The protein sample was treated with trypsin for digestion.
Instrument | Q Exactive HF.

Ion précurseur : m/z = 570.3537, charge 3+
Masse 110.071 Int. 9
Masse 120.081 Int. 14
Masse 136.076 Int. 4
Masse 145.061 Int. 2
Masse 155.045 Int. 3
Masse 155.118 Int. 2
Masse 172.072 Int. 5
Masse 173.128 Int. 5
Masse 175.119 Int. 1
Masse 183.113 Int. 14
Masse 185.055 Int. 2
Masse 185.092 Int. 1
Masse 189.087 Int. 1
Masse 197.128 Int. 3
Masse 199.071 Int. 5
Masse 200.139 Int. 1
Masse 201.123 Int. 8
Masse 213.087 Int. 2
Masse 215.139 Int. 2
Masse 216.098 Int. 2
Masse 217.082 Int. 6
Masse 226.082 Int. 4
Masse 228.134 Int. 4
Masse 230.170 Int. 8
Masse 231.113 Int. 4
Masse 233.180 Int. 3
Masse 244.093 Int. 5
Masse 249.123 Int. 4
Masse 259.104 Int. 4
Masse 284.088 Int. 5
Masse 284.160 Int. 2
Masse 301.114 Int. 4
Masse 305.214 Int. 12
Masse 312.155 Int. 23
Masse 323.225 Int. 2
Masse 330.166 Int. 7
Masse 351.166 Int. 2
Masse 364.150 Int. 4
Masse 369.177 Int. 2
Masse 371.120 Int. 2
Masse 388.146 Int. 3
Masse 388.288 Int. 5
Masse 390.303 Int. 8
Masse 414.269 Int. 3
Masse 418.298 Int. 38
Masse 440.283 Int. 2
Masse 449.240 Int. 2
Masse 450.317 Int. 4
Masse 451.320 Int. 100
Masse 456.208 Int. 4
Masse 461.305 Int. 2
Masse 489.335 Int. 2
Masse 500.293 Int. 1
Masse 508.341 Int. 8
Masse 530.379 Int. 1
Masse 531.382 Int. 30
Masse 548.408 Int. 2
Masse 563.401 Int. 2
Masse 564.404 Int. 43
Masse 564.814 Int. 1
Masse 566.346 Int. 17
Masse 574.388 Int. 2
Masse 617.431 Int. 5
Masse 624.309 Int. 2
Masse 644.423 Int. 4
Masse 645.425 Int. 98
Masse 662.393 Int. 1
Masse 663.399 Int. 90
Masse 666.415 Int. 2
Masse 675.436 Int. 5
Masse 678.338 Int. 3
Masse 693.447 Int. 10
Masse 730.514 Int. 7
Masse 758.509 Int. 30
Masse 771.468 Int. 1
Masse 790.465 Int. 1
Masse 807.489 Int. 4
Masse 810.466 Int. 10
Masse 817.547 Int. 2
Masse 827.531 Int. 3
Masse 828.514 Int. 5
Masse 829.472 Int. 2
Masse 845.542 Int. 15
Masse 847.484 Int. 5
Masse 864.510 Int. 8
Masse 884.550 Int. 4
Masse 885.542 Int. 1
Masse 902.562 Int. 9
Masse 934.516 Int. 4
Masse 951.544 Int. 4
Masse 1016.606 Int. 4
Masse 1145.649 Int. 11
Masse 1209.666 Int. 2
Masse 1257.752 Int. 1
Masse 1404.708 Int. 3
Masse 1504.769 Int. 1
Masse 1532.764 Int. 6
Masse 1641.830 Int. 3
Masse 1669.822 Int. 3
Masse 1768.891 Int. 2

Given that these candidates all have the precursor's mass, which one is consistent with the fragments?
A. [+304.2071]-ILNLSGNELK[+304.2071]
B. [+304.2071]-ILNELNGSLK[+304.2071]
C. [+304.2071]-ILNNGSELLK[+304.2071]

Answer: A, [+304.2071]-ILNLSGNELK[+304.2071]. The number of matched b and y ions is 14 for A, 6 for B and 6 for C.

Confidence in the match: firm, 99%
Assigned peaks:
ion	m/z
y1	451.320
b3	645.425
y2	564.404
b1	418.298
b2	531.382
b4	758.509
b5	845.542
internal LS-H2O	183.113
tag ion	305.214
b8	1145.649
y3	693.447
b6	902.562
internal LS	201.123
a1	390.303
y5	864.510
a4	730.514
internal GN	172.072
internal LS-CO	173.128
a3	617.431
internal NE	244.093
b5-NH3	828.514
y5-NH3	847.484
y3-H2O	675.436
b6-H2O	884.550
internal LN	228.134
internal GNE	301.114
y6-NH3	934.516
internal NE-H2O	226.082
internal SGN	259.104
b7	1016.606
y6	951.544
y4	807.489
b5-H2O	827.531
internal SGNE	388.146
internal SG	145.061
internal NE-CO	216.098
a5	817.547
b6-NH3	885.542
y4-NH3	790.465
internal LN-CO	200.139